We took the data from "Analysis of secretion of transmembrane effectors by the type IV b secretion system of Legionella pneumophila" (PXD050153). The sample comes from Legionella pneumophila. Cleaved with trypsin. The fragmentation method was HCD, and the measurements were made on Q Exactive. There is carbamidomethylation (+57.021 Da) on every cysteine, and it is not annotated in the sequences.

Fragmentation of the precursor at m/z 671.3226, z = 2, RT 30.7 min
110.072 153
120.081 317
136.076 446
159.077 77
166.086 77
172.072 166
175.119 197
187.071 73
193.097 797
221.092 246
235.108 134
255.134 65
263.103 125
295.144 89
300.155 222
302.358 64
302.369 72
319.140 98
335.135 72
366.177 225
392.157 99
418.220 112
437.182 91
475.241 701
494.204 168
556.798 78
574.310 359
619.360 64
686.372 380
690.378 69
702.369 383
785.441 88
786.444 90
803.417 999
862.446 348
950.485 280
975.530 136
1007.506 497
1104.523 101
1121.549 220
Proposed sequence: GYNGFTQVGGWR (confidence 99%)
PTMs: none | Elemental formula: C61H84N18O17 | Theoretical neutral mass: 1340.6262 Da | Mass error: +3.3 ppm | Organism: Legionella pneumophila | Specificity: one end was not made by the enzyme
Fragment assignments:
803.417: y7
193.097: a2
475.241: y4
1007.506: y9
136.076: imm(Y)
702.369: y6
574.310: y5
120.081: imm(F)
950.485: y8
221.092: b2
1121.549: y10
175.119: y1
172.072: internal-NG
418.220: y3
1104.523: y10-NH3
392.157: b4
319.140: internal-NGF
335.135: b3